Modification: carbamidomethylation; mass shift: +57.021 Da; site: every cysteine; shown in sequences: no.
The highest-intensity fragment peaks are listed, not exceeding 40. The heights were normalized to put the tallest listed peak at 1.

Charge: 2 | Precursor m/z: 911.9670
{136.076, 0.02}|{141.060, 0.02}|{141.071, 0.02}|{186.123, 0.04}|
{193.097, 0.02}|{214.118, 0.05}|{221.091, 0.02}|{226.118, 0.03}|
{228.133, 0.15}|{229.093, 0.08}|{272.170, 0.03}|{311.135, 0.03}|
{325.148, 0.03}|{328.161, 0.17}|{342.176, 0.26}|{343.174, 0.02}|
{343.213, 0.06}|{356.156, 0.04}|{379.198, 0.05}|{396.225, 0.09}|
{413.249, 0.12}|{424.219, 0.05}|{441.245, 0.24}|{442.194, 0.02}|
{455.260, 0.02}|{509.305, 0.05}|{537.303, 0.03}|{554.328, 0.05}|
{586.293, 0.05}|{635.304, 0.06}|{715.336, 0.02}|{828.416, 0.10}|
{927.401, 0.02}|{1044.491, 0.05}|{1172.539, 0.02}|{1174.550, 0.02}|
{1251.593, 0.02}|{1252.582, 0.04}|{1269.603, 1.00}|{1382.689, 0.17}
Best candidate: INNVLPQTDIENEAPR (very strong)
Formula: C77H127N23O28 | Calculated mass: 1821.9221 Da | Precursor error: -1.4 ppm | Matched intensity: 85% | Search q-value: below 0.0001 | Organism: Saccharomyces cerevisiae | Neutral mass: 1821.919 Da | Order not shown by the fragments: I1-N2, P6-Q7, T8-D9, N12-A14, P15-R16
Marked peaks: 1269.60 y11, 342.18 b3, 441.25 b4, 1382.69 y12, 328.16 internal NNV, 228.13 b2, 413.25 a4, 828.42 y7, 229.09 internal NN, 635.30 y11(2+), 1044.49 y9, 424.22 b4-17, 586.29 y5, 554.33 b5, 214.12 internal NV, 1252.58 y11-17, 186.12 internal NV-28, 537.30 b5-17, 272.17 y2, 226.12 internal PQ, 325.15 b3-17, 1251.59 y11-18, 715.34 y6, 442.19 internal PQTD

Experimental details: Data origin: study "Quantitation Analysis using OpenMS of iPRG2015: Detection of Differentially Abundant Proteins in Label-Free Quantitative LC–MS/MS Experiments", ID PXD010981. Sampled organism(s): Saccharomyces cerevisiae. Sample details: strain: S288c (ATCC 204508); material: tryptic digest of whole cells with spiked-in protein digests; spike-in mixture: sample 1. Digest: trypsin. Instrument: Q Exactive (fragmentation by HCD).